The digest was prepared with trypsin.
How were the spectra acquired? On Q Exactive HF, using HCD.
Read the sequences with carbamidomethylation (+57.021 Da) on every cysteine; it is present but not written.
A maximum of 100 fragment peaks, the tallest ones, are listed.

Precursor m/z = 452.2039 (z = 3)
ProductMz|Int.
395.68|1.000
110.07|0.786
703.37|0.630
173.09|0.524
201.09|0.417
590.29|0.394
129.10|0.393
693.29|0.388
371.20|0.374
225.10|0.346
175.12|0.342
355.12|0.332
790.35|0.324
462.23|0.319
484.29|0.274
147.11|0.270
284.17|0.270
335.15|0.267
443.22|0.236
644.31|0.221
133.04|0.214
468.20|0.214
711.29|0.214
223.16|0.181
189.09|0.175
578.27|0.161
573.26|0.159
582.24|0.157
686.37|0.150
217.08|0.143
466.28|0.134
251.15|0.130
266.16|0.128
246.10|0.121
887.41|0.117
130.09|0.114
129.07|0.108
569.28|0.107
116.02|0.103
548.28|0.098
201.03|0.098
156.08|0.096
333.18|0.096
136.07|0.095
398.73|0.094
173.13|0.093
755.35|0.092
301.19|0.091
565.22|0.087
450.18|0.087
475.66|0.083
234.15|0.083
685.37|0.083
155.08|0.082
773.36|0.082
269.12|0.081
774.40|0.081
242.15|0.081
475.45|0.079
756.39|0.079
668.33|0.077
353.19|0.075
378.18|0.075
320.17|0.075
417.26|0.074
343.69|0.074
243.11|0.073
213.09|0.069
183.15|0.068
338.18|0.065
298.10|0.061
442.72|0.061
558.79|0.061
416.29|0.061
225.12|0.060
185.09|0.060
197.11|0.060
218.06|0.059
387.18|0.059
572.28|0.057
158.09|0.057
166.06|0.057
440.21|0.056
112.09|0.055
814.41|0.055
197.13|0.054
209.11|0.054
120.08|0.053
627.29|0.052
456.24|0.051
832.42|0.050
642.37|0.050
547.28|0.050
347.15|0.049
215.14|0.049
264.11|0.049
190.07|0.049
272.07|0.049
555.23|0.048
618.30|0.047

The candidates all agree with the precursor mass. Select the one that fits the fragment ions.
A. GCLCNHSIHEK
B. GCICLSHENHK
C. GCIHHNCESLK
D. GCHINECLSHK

Pick D, GCHINECLSHK.

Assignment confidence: 0.99
Ion assignments: imm H (110.07); y1-H2O (129.10); y1-NH3 (130.09); imm C(cam) (133.04); y1 (147.11); a2 (190.07); b2 (218.06); y2-H2O (266.16); y2 (284.17); internal-LSH-H2O (320.17); internal-LSH (338.18); b6-H2O 2+ (347.15); y3-H2O (353.19); b3 (355.12); y3 (371.20); y6-H2O 2+ (378.18); y6 2+ (387.18); a4 (440.21); y4-H2O (466.28); b4 (468.20); y4 (484.29); b5-NH3 (565.22); y9 2+ (569.28); b5 (582.24); y5-NH3 (627.29); y5 (644.31); b6 (711.29); y6-H2O (755.35); y6 (773.36); y7 (887.41)